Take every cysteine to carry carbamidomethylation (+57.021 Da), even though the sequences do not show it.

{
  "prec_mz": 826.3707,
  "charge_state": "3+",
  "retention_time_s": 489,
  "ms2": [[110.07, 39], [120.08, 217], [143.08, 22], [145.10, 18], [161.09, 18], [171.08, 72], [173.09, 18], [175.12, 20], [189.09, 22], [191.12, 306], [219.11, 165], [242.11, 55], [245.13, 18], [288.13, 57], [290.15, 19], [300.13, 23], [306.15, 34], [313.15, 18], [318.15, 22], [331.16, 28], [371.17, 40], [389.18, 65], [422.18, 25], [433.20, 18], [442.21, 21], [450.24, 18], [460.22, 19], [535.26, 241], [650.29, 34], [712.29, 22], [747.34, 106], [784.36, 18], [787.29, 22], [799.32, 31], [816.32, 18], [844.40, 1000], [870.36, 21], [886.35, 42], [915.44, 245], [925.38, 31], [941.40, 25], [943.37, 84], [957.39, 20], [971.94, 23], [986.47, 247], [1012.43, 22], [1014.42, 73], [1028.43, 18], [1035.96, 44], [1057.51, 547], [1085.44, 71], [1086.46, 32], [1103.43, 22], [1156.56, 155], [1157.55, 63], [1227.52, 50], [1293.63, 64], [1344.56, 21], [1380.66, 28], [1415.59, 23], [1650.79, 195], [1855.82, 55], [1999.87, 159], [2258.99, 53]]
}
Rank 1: AFSTAGSSGSDESHVAAAPPDICSR [confident, 99%]
Monoisotopic mass: 2476.0925 Da | Mass error: -0.9 ppm | Share of listed intensity explained: 74% | Bonds covered: 16 of 24 | Neutral mass: 2476.090 Da | Order not fixed by the main ion series: A1-F2, G6-S7, S8-E12, H14-V15, C23-S24
Peak identities: [(110.07, "imm. H"), (120.08, "imm. F"), (143.08, "int. AA"), (145.10, "int. TA-CO"), (161.09, "int. ST-CO"), (171.08, "int. ST-H2O"), (173.09, "int. TA"), (175.12, "y1"), (189.09, "int. ST"), (191.12, "a2"), (219.11, "b2"), (288.13, "b3-H2O"), (306.15, "b3"), (389.18, "b4-H2O"), (422.18, "y3"), (460.22, "b5-H2O"), (535.26, "y4"), (650.29, "y5"), (747.34, "y6"), (844.40, "y7"), (915.44, "y8"), (986.47, "y9"), (1035.96, "y21^2+"), (1057.51, "y10"), (1293.63, "y12"), (1380.66, "y13"), (1855.82, "y18"), (1999.87, "y20"), (2258.99, "y23")]

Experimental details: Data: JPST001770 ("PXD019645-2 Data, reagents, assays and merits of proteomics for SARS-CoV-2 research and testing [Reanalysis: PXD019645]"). Enzyme used for proteolysis: trypsin. Spectrometer: Orbitrap Fusion Lumos.